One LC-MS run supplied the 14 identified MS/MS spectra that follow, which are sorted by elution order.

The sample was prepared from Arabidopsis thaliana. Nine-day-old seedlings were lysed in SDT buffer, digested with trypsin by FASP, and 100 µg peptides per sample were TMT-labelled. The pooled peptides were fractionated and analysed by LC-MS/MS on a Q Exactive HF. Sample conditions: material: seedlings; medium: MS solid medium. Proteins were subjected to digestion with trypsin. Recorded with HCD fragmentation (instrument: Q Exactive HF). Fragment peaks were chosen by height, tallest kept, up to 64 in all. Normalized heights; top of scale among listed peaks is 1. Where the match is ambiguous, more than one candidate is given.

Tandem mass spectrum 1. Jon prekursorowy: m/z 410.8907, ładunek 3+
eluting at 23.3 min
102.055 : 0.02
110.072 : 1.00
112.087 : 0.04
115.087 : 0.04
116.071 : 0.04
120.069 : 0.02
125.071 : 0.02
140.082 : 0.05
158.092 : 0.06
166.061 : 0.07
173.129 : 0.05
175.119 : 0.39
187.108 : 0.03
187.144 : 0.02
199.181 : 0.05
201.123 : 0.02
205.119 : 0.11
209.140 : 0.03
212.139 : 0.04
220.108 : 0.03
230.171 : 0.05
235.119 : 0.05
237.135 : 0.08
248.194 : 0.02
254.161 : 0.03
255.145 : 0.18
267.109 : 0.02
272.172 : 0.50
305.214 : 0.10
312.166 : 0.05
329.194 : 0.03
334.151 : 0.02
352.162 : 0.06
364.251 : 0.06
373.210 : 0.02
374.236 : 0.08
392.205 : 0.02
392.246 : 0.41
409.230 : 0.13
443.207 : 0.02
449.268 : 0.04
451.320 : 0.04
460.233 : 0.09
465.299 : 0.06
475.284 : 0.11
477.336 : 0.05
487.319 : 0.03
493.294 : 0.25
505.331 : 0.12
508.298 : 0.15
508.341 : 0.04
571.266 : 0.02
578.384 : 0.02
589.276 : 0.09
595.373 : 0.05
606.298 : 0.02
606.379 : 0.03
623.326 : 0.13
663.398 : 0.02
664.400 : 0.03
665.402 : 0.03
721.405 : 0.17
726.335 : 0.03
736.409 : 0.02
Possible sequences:
- (tmtpro)-SLHEMGPR, 99%
Molecular formula: C46[13C]7H88N14[15N]2O15S
Backbone bonds with an ion: 7 of 7
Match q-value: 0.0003
Precursor neutral mass: 1229.650 Da
Peak assignments:
- immonium E, 102.055
- immonium H, 110.072
- immonium R-17, 112.087
- y(1)-17, 158.092
- y(1), 175.119
- y(2)-18, 254.161
- y(2)-17, 255.145
- internal HE, 267.109
- y(2), 272.172
- whole tag, 305.214
- y(3)-17, 312.166
- y(3), 329.194
- a(1), 364.251
- b(1), 392.246
- y(4)-17, 443.207
- y(4), 460.233
- a(2), 477.336
- b(2)-18, 487.319
- b(2), 505.331
- y(5)-18, 571.266
- y(5), 589.276
- y(6), 726.335
Likely co-fragmented peptide: (tmtpro)-STLDVHPR/3 at m/z 410.24, with y(3) 409.230, b(2) 493.294, y(4) 508.298, b(3) 606.379, y(5) 623.326, b(4) 721.405, y(6) 736.409

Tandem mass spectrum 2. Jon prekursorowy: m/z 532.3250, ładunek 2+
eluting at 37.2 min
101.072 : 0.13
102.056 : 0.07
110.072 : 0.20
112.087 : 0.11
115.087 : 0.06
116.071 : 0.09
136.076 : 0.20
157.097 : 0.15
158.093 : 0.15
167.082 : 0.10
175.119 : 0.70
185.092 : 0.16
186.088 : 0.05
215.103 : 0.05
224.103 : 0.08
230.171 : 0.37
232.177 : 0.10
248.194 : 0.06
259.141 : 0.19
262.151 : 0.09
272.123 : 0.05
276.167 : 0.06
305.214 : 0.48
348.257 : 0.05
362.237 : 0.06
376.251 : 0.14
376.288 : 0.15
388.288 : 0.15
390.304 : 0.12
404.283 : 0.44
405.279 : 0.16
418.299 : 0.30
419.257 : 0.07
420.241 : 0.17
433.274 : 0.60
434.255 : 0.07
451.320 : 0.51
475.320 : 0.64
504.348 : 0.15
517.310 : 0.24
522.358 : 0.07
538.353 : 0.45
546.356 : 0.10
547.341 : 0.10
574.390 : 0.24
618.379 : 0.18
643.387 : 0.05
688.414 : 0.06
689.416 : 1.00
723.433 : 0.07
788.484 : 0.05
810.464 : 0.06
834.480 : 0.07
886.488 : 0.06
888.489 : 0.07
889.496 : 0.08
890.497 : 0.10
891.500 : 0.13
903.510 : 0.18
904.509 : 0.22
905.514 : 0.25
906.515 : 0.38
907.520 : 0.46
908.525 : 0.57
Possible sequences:
- (tmtpro)-LEAAVTR, 99%
Molecular formula: C40[13C]7H83N11[15N]2O14
Backbone bonds with an ion: 6 of 6
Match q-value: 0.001
Precursor neutral mass: 1062.635 Da
Peak assignments:
- immonium E, 102.056
- immonium R-17, 112.087
- y(1)-17, 158.093
- y(1), 175.119
- y(2)-17, 259.141
- internal EAA, 272.123
- y(2), 276.167
- whole tag, 305.214
- a(1), 390.304
- b(1), 418.299
- y(5), 517.310
- b(2), 547.341
- b(3), 618.379
- b(4), 689.416
- b(5), 788.484
Likely co-fragmented peptide: (tmtpro)-VAVDPSGQSK(tmtpro)/3 at m/z 532.65, with y(1) 451.320, b(2) 475.320, y(2) 538.353, b(3) 574.390, y(4) 723.433, y(5) 810.464, y(6) 907.520

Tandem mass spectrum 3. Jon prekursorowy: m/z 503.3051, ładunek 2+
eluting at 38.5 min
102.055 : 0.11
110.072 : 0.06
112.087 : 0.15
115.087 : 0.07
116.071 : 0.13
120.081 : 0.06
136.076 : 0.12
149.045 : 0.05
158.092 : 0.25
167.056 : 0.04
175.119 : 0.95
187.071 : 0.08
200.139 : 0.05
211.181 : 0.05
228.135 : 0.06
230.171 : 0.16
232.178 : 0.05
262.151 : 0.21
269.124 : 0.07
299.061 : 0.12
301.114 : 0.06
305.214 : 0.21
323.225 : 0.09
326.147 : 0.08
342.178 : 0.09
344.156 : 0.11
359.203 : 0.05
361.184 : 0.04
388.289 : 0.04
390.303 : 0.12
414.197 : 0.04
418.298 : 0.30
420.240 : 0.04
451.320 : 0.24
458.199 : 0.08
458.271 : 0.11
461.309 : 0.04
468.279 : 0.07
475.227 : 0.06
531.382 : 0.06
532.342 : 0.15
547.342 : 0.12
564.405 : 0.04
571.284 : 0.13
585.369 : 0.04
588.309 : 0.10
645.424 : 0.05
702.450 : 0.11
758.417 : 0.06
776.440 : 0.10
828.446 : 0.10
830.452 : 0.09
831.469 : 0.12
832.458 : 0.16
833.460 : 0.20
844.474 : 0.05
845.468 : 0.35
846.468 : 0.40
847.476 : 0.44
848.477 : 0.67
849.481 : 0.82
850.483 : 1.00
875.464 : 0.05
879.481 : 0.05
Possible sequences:
- (tmtpro)-LLGGGER, 95%
Molecular formula: C37[13C]7H77N11[15N]2O13
Backbone bonds with an ion: 5 of 6
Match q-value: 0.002
Precursor neutral mass: 1004.596 Da
Peak assignments:
- immonium E, 102.055
- immonium R-17, 112.087
- y(1)-17, 158.092
- y(1), 175.119
- internal LGG, 228.135
- internal GGGE, 301.114
- whole tag, 305.214
- y(3)-17, 344.156
- y(3), 361.184
- a(1), 390.303
- b(1), 418.298
- y(5)-17, 458.199
- y(5), 475.227
- b(2), 531.382
- y(6)-17, 571.284
- y(6), 588.309
- b(4), 645.424
- b(5), 702.450

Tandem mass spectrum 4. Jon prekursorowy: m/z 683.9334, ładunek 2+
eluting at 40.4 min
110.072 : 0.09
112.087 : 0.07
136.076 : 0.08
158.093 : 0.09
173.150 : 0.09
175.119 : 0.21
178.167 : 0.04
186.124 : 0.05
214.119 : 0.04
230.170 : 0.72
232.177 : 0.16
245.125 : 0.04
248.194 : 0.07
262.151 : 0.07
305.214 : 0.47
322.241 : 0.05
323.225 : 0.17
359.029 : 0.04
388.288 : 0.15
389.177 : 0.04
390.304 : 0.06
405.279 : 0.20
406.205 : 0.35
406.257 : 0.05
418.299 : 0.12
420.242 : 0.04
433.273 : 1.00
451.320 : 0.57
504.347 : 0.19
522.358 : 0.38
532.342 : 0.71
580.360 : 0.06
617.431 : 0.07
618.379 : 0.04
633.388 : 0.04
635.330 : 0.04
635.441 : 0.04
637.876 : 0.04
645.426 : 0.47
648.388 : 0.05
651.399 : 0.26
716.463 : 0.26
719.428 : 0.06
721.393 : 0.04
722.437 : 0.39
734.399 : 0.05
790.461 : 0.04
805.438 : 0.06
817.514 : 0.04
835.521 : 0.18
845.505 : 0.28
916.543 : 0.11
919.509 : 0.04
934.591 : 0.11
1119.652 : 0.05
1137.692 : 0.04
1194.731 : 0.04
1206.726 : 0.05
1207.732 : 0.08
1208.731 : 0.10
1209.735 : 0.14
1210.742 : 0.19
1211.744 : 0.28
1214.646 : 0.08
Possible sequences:
- (tmtpro)-QVIAEAK(tmtpro), 99%
Molecular formula: C49[13C]14H109N11[15N]4O17
Backbone bonds with an ion: 6 of 6
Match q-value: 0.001
Precursor neutral mass: 1365.852 Da
Peak assignments:
- whole tag, 305.214
- a(1), 405.279
- b(1), 433.273
- y(1), 451.320
- a(2), 504.347
- y(2), 522.358
- b(2), 532.342
- a(3), 617.431
- y(3)-18, 633.388
- b(3), 645.426
- y(3), 651.399
- b(4), 716.463
- y(4), 722.437
- y(5)-18, 817.514
- y(5), 835.521
- b(5), 845.505
- b(6), 916.543
- y(6), 934.591

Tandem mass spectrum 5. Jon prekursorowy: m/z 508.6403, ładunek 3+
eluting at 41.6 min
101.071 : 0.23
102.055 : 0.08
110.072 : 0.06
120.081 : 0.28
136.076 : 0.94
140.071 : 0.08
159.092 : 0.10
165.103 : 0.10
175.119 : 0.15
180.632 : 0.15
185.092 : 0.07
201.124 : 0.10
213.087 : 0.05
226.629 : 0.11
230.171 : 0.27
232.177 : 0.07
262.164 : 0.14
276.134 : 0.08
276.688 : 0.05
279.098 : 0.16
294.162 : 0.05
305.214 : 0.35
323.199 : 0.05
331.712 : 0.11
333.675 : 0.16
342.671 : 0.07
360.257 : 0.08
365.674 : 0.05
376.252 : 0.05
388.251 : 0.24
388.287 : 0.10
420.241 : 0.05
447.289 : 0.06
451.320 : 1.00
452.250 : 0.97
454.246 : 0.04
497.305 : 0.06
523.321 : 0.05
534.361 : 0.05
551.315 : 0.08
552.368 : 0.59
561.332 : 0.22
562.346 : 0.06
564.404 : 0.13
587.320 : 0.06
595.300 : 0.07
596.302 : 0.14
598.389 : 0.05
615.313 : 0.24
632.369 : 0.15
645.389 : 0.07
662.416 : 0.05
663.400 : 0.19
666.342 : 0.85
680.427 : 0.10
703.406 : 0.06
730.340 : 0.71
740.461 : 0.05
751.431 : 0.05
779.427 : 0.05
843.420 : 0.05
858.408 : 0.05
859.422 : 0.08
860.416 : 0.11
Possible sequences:
- (tmtpro)-AANAAEQLK(tmtpro), 90%
Molecular formula: C54[13C]14H116N14[15N]4O20
Backbone bonds with an ion: 7 of 8
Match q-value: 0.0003
Precursor neutral mass: 1522.899 Da
Peak assignments:
- immonium Q, 101.071
- immonium E, 102.055
- whole tag, 305.214
- b(1), 376.252
- b(2), 447.289
- y(1), 451.320
- b(3), 561.332
- y(2), 564.404
- b(4), 632.369
- b(5), 703.406

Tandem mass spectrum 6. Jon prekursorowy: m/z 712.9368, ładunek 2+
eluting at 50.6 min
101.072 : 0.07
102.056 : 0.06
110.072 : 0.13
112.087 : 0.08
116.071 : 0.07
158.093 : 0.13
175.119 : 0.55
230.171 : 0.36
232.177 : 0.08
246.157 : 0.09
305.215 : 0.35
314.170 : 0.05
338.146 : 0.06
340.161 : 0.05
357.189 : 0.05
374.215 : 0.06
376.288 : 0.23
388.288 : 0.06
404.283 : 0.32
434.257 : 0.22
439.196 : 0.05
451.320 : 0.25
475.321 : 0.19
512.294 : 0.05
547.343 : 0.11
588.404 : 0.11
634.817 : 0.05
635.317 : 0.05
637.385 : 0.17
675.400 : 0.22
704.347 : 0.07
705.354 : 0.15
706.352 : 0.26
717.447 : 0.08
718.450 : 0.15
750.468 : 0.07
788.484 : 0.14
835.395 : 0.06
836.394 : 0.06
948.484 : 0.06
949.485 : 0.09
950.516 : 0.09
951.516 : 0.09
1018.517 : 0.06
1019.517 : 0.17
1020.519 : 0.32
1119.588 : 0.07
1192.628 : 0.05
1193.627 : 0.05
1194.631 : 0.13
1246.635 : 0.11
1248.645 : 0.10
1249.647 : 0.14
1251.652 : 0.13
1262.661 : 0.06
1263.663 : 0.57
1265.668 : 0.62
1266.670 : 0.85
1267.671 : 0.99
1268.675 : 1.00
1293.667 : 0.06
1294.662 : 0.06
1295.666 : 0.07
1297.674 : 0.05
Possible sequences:
- (tmtpro)-ELQIGEK(tmtpro), 90%
Molecular formula: C51[13C]14H111N11[15N]4O19
Backbone bonds with an ion: 5 of 6
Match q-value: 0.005
Precursor neutral mass: 1423.859 Da
Peak assignments:
- immonium Q, 101.072
- immonium E, 102.056
- whole tag, 305.215
- b(1), 434.257
- y(1), 451.320
- b(2), 547.343
- y(3), 637.385
- b(3), 675.400
- y(4), 750.468
- b(4), 788.484

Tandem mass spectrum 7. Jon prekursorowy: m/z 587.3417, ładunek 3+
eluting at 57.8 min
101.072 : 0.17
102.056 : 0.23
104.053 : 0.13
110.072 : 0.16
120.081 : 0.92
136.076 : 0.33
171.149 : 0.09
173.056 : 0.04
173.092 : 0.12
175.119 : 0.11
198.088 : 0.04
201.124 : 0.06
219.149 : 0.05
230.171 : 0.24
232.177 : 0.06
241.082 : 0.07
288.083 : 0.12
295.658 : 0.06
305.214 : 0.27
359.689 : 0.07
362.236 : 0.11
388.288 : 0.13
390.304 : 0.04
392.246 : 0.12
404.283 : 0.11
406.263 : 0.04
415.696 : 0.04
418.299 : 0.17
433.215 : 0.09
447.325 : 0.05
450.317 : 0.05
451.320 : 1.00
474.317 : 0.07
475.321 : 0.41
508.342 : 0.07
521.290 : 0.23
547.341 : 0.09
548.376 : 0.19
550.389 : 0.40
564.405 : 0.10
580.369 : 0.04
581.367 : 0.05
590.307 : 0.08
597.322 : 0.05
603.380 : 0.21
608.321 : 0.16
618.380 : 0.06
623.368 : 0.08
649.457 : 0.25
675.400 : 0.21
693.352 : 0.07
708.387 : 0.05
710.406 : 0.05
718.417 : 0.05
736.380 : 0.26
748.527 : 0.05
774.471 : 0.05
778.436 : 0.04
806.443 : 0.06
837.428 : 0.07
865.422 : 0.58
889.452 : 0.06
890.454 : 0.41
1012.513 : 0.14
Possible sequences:
- (tmtpro)-SESQEFVVVK(tmtpro), 99%
Molecular formula: C67[13C]14H132N14[15N]4O24
Backbone bonds with an ion: 9 of 9
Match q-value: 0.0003
Precursor neutral mass: 1759.003 Da
Peak assignments:
- immonium Q, 101.072
- immonium E, 102.056
- immonium F, 120.081
- whole tag, 305.214
- b(1), 392.246
- y(1), 451.320
- b(2), 521.290
- y(2), 550.389
- b(3)-18, 590.307
- b(3), 608.321
- y(3), 649.457
- a(4), 708.387
- b(4), 736.380
- y(4), 748.527
- a(5), 837.428
- b(5), 865.422

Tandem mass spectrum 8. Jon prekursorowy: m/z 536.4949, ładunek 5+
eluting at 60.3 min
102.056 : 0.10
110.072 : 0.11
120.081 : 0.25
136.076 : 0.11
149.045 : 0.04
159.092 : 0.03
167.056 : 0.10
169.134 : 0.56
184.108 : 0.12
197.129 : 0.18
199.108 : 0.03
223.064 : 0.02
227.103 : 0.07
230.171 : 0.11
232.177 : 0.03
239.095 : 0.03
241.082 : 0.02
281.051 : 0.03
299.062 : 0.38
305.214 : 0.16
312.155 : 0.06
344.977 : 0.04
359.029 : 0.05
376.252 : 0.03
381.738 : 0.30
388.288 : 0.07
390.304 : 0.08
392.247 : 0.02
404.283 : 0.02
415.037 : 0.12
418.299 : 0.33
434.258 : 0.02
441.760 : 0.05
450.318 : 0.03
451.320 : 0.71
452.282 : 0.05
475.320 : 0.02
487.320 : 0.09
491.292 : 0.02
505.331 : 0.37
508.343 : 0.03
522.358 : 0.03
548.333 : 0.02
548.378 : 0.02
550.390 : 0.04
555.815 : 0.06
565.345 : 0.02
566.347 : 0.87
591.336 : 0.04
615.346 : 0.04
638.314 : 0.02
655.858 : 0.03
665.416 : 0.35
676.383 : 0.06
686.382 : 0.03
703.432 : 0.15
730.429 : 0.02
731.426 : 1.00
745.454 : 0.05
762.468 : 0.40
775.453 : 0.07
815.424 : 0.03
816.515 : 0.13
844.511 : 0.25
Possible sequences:
- (tmtpro)-AINAAHVEAESNENGIGFVK(tmtpro), 90%
Molecular formula: C105[13C]14H190N28[15N]4O37
Backbone bonds with an ion: 9 of 19
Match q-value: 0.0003
Precursor neutral mass: 2677.438 Da
Peak assignments:
- immonium E, 102.056
- immonium H, 110.072
- immonium F, 120.081
- whole tag, 305.214
- b(1), 376.252
- b(6)^2+, 441.760
- y(1), 451.320
- b(7)^2+, 491.292
- y(2), 550.390
- b(8)^2+, 555.815
- b(9)^2+, 591.336
- b(10)^2+, 655.858
- b(5), 745.454

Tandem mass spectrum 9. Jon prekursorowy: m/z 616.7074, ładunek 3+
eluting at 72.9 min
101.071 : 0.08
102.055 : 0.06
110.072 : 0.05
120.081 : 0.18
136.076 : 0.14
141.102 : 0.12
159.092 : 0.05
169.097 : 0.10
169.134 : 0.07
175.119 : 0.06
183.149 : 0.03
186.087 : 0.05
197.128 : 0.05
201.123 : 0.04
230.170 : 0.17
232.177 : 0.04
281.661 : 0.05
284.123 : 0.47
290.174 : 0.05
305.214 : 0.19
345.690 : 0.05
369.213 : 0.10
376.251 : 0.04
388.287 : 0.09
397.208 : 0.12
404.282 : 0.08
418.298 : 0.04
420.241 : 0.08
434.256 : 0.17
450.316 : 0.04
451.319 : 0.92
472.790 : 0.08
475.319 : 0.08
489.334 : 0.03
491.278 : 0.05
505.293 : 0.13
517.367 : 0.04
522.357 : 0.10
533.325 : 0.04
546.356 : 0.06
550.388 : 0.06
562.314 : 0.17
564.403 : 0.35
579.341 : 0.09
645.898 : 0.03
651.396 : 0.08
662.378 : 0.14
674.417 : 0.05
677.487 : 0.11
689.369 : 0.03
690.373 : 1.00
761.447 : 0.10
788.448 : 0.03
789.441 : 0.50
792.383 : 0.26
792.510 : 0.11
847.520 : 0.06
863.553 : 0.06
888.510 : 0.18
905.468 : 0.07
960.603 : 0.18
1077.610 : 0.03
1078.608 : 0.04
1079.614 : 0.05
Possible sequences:
- (tmtpro)-EAGQVVPADLLK(tmtpro), 99%
Molecular formula: C71[13C]14H144N16[15N]4O24
Backbone bonds with an ion: 11 of 11
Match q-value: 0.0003
Precursor neutral mass: 1847.100 Da
Peak assignments:
- immonium Q, 101.071
- immonium E, 102.055
- internal PA-28, 141.102
- internal PA, 169.097
- internal VP-28, 169.134
- internal GQ, 186.087
- internal VP, 197.128
- internal PAD, 284.123
- whole tag, 305.214
- internal PADL, 397.208
- b(1), 434.256
- y(1), 451.319
- b(2), 505.293
- b(3), 562.314
- y(2), 564.403
- a(4), 662.378
- y(3), 677.487
- b(4), 690.373
- a(5), 761.447
- b(5), 789.441
- y(4), 792.510
- y(5), 863.553
- b(6), 888.510
- y(6), 960.603

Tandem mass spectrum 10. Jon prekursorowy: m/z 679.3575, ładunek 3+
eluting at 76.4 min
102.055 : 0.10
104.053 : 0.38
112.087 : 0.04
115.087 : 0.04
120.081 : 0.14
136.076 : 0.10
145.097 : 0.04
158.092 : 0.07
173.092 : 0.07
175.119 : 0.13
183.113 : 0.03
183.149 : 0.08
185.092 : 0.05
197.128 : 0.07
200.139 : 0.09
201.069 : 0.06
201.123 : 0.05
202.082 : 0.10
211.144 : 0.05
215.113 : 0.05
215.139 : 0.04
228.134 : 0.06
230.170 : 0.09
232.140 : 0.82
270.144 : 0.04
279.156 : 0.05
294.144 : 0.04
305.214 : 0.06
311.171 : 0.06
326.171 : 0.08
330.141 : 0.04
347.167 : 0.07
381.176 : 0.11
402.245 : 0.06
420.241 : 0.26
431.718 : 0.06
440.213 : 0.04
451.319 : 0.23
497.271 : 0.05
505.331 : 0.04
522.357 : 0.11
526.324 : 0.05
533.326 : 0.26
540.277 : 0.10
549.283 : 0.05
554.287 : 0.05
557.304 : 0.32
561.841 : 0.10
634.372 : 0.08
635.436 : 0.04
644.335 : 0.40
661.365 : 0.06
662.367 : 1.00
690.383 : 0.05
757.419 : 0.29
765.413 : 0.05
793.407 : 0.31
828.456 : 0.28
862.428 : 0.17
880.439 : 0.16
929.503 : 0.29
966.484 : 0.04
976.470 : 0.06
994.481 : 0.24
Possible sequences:
- (tmtpro)-DLEMSNLTALSPLDGR, 99%
Molecular formula: C80[13C]7H147N21[15N]2O30S
Backbone bonds with an ion: 14 of 15
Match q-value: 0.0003
Precursor neutral mass: 2035.051 Da
Peak assignments:
- immonium E, 102.055
- immonium M, 104.053
- immonium R-17, 112.087
- internal TA-28, 145.097
- y(1)-17, 158.092
- internal TA, 173.092
- y(1), 175.119
- internal LS-18, 183.113
- internal PL-28, 183.149
- internal SP, 185.092
- internal LT-18, 197.128
- internal NL-28, 200.139
- internal LS, 201.123
- internal SN, 202.082
- internal PL, 211.144
- y(2)-17, 215.113
- internal LT, 215.139
- internal NL, 228.134
- y(2), 232.140
- y(5)^2+, 279.156
- whole tag, 305.214
- internal PLD, 326.171
- y(3)-17, 330.141
- y(3), 347.167
- b(1), 420.241
- a(2), 505.331
- b(2), 533.326
- y(5)-17, 540.277
- y(5), 557.304
- a(3), 634.372
- y(6), 644.335
- b(3), 662.367
- y(7), 757.419
- a(4), 765.413
- b(4), 793.407
- y(8), 828.456
- b(5)-18, 862.428
- b(5), 880.439
- y(9), 929.503
- a(6), 966.484
- b(6)-18, 976.470
- b(6), 994.481

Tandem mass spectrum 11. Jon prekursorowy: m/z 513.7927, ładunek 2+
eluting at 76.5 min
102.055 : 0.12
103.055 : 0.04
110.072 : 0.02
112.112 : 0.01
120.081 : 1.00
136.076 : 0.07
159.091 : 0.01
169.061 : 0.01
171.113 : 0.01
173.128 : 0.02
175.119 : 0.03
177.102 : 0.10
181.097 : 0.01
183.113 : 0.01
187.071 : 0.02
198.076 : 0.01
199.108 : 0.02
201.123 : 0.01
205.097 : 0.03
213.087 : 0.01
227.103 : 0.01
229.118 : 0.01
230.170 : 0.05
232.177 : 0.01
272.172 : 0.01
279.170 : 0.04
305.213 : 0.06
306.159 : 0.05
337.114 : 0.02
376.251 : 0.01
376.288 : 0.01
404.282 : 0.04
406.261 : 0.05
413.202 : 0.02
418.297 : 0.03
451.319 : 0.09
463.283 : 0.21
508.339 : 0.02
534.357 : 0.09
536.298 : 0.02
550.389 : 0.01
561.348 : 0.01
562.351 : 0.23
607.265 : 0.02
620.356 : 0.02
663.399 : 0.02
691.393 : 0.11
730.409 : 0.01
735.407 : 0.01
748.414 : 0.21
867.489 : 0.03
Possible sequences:
- (tmtpro)-TGVEGFL, 90%
Molecular formula: C41[13C]7H76N8[15N]2O14
Backbone bonds with an ion: 5 of 6
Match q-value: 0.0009
Precursor neutral mass: 1025.571 Da
Peak assignments:
- immonium E, 102.055
- immonium F, 120.081
- internal EG-18, 169.061
- internal GF-28, 177.102
- internal EG, 187.071
- internal VE-28, 201.123
- internal GF, 205.097
- internal VE, 229.118
- y(2), 279.170
- whole tag, 305.213
- b(1), 406.261
- b(2), 463.283
- a(3), 534.357
- b(3), 562.351
- a(4), 663.399
- b(4), 691.393
- b(5)-18, 730.409
- b(5), 748.414

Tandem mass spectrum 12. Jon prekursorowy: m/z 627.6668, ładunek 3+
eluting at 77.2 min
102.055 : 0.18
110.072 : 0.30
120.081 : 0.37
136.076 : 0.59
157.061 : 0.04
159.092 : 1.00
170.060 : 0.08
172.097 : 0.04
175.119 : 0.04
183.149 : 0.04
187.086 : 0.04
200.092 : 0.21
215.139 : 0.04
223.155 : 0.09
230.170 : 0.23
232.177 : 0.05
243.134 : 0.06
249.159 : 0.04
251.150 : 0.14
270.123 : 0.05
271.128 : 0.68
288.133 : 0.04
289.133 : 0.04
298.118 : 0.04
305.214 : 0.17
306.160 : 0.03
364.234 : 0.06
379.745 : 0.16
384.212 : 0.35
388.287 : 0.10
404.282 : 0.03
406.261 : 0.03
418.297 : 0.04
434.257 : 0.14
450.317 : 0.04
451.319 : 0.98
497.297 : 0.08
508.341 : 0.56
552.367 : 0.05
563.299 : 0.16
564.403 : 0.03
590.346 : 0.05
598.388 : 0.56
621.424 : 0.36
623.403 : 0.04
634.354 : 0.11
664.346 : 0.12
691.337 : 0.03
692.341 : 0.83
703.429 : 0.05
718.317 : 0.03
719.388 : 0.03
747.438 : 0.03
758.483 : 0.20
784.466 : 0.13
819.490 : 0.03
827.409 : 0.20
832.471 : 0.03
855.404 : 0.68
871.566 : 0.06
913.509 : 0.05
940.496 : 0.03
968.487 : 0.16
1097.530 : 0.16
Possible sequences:
- (tmtpro)-EEEYIEWFK(tmtpro), 99%
Molecular formula: C77[13C]14H131N13[15N]4O25
Backbone bonds with an ion: 8 of 8
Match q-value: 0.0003
Precursor neutral mass: 1879.979 Da
Peak assignments:
- immonium E, 102.055
- immonium F, 120.081
- immonium Y, 136.076
- immonium W, 159.092
- internal IE-28, 215.139
- internal IE, 243.134
- whole tag, 305.214
- a(1), 406.261
- b(1), 434.257
- y(1), 451.319
- b(2), 563.299
- y(2), 598.388
- a(3), 664.346
- b(3), 692.341
- y(3), 784.466
- a(4), 827.409
- b(4), 855.404
- y(4), 913.509
- a(5), 940.496
- b(5), 968.487
- b(6), 1097.530

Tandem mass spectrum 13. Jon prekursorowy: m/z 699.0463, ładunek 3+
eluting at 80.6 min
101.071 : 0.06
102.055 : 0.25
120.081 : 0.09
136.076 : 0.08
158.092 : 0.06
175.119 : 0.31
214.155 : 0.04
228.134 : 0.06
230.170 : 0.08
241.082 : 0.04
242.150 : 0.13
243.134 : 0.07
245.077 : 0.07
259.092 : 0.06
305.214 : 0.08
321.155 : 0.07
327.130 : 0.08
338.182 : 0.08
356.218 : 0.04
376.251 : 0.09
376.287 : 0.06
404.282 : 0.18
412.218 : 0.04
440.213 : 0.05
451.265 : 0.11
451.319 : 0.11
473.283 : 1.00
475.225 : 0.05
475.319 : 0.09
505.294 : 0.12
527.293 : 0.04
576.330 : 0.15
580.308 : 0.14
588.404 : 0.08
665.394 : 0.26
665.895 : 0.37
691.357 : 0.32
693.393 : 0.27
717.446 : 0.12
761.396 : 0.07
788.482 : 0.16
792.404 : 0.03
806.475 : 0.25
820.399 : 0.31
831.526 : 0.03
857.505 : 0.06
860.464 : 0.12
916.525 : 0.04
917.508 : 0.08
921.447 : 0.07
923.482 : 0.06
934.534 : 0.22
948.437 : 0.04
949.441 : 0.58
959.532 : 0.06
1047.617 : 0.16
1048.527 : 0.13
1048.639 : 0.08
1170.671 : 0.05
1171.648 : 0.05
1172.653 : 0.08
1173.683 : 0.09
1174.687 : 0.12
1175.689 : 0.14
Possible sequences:
- (tmtpro)-AEADEEVLQILELYR, 99%
Molecular formula: C87[13C]7H152N20[15N]2O31
Backbone bonds with an ion: 14 of 14
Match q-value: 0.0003
Precursor neutral mass: 2094.117 Da
Peak assignments:
- immonium Q, 101.071
- immonium E, 102.055
- immonium Y, 136.076
- y(1)-17, 158.092
- y(1), 175.119
- internal LQ-28, 214.155
- internal EE-18, 241.082
- internal LQ, 242.150
- internal LE, 243.134
- internal DE, 245.077
- internal EE, 259.092
- whole tag, 305.214
- y(2)-17, 321.155
- y(2), 338.182
- internal ILE, 356.218
- b(1), 376.251
- y(3), 451.265
- b(2), 505.294
- b(3), 576.330
- y(4), 580.308
- b(4), 691.357
- y(5), 693.393
- a(5), 792.404
- y(6), 806.475
- b(5), 820.399
- y(7)-18, 916.525
- y(7)-17, 917.508
- a(6), 921.447
- y(7), 934.534
- b(6), 949.441
- y(8), 1047.617

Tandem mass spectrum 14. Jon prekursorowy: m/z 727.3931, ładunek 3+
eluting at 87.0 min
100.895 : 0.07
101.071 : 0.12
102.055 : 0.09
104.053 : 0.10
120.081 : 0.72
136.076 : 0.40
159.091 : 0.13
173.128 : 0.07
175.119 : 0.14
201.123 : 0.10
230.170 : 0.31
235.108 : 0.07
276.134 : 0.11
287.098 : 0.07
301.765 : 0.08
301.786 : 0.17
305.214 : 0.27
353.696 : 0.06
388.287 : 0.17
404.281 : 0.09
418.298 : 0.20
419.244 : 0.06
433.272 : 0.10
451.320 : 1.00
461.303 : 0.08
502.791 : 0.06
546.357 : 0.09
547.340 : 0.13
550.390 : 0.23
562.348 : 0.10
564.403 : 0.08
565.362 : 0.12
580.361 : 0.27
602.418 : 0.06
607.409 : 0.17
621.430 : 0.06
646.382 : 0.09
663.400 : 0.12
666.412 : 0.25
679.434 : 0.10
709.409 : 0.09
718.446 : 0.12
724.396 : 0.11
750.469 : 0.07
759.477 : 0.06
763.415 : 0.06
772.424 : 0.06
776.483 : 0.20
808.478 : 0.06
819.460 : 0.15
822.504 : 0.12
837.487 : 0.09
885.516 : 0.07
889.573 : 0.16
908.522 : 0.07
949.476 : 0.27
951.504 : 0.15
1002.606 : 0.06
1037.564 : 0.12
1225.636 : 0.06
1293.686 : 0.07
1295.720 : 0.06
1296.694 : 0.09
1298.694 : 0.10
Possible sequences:
- (tmtpro)-QFGSLAEYTAVEEK(tmtpro), 99%
Molecular formula: C86[13C]14H156N18[15N]4O31
Backbone bonds with an ion: 10 of 13
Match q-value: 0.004
Precursor neutral mass: 2179.157 Da
Peak assignments:
- immonium Q, 101.071
- immonium E, 102.055
- immonium F, 120.081
- immonium Y, 136.076
- whole tag, 305.214
- b(1), 433.272
- y(1), 451.320
- y(2)-18, 562.348
- y(2), 580.361
- y(3), 709.409
- b(4), 724.396
- y(11)-18^2+, 763.415
- y(11)^2+, 772.424
- y(4), 808.478
- b(5)-18, 819.460
- b(5), 837.487
- b(6), 908.522
- b(7), 1037.564